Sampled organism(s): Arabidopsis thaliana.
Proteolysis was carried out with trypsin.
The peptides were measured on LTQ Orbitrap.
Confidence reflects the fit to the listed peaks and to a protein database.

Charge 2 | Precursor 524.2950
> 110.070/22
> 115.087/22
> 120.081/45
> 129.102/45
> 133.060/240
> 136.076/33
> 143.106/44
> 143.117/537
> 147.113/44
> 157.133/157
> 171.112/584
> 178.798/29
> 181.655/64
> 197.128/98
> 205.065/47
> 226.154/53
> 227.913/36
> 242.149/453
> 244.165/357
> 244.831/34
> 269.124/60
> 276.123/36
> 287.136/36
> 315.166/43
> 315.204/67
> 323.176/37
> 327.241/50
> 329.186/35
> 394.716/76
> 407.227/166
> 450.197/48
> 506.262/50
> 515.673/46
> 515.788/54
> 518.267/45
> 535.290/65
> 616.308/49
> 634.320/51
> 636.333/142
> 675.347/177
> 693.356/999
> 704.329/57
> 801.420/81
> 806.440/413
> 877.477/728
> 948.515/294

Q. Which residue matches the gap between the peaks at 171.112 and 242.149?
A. Subtraction gives 71.037, which matches the residue mass of alanine (A) (71.037).

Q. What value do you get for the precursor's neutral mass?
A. Using (m/z − 1.00728) × 2, the mass is 1046.575 Da.

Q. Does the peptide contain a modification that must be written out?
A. None to report.

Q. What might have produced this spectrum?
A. VAALGTQYPK - very strong

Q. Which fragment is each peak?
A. 147.113 (y1+), 244.165 (y2+), 407.227 (y3+), 535.290 (y4+), 636.333 (y5+), 693.356 (y6+), 806.440 (y7+), 877.477 (y8+), 948.515 (y9+), 171.112 (b2+), 242.149 (b3+), 129.102 (y1-H2O+), 226.154 (y2-H2O+), 675.347 (y6-H2O+), 394.716 (y7-H2O++), 143.117 (a2+), 269.124 (int(GTQ-H2O)), 287.136 (int(GTQ)), 450.197 (int(GTQY)), 136.076 (immonium Y)